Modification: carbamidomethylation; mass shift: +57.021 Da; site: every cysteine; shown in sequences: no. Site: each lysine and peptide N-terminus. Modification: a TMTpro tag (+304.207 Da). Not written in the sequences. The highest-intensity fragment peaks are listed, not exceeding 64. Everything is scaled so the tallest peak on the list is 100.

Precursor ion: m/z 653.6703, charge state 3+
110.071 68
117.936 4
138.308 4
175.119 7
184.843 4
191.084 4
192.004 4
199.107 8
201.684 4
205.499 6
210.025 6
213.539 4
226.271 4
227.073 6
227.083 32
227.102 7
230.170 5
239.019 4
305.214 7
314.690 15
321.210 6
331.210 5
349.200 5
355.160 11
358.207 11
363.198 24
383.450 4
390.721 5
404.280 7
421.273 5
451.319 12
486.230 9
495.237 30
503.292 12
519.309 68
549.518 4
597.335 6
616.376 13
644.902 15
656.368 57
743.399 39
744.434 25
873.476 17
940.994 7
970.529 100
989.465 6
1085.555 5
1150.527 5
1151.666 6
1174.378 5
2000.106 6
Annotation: 110.071 -> imm. H; 175.119 -> y1; 199.107 -> PE-CO internal; 227.102 -> PE internal; 305.214 -> intact tag; 331.210 -> y3; 355.160 -> PEQ internal; 363.198 -> b4-H2O 2+; 404.280 -> b1; 486.230 -> b6-H2O 2+; 495.237 -> b6 2+; 503.292 -> y5; 519.309 -> b2; 616.376 -> y6; 656.368 -> b3; 743.399 -> b4; 744.434 -> y7; 873.476 -> y8; 970.529 -> y9; 989.465 -> b6; 1085.555 -> y10
Proposed peptide: VDHSMDPEQLTAVGR
Posterior probability: 99%
PTMs: only the fixed ones
Monoisotopic mass: 1957.9852 Da
Explained intensity: 72%
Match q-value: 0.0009
Precursor neutral mass: 1957.989 Da

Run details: The enzyme used for digestion was trypsin. Note that the instrument was Orbitrap Exploris 480. Fragment m/z values are singly charged equivalents where a charge could be assigned, and as recorded otherwise.